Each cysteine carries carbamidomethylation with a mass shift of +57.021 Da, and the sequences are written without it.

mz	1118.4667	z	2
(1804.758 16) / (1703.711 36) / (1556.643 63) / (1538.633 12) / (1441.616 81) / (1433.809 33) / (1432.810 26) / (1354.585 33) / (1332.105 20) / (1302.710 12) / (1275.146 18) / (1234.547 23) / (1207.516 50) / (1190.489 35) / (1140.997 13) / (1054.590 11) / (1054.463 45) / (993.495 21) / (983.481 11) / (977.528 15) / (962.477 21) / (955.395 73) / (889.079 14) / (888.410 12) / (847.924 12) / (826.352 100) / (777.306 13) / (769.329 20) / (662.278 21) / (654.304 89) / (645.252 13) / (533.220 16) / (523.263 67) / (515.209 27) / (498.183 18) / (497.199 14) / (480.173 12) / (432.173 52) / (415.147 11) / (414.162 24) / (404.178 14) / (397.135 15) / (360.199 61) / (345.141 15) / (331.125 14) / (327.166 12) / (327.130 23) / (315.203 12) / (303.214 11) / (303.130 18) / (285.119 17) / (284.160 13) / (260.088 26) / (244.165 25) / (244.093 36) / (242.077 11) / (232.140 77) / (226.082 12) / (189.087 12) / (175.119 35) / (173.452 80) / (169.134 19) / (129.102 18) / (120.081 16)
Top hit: TSNETFDSFH(ox)VEGDMYQGR
How sure: 99%
Elemental formula: C94H134N26O36S | Monoisotopic mass: 2234.9175 Da | Share of listed intensity explained: 69% | Bonds covered: 17 of 18 | From protein: Outer membrane porin (SMUL_0926, A0AA86AMI0) | Residues: 281-299 | Species: Sulfurospirillum multivorans | Order not fixed by the main ion series: T1-S2
Explained peaks: y1 (175.119), y2 (232.140), y3 (360.199), y4 (523.263), y5 (654.304), y6 (769.329), y7 (826.352), y8 (955.395), y9 (1054.463), y10 (1207.516), y11 (1354.585), y12 (1441.616), y13 (1556.643), y14 (1703.711), y15 (1804.758), b2 (189.087), b3 (303.130), b4 (432.173), b5 (533.220), y10-NH3 (1190.489), y13-H2O (1538.633), b3-H2O (285.119), b4-H2O (414.162), b4-NH3 (415.147), b5-H2O (515.209), b6-H2O (662.278), b7-H2O (777.306), a4 (404.178), internal NE-H2O (226.082), internal NE (244.093), internal NET-H2O (327.130), internal SNE (331.125), internal NET (345.141), internal FDSF (497.199), F immonium (120.081)

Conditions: The study covers Sulfurospirillum multivorans and Sulfurospirillum cavolei NBRC 109482. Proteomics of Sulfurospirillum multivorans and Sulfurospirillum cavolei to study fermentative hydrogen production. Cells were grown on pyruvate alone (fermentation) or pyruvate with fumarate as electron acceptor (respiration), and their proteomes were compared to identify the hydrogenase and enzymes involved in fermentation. Cells lysed by bead mill; crude extract run briefly into SDS gel, band excised, reduced, alkylated, trypsin digested, ZipTip desalted; nano-LC C18 90 min gradient, Orbitrap Fusion DDA with HCD. Conditions of this sample: material: cells; extract: crude extract, short SDS gel cleanup. Protein cleavage by trypsin. Acquisition: HCD on Orbitrap Fusion.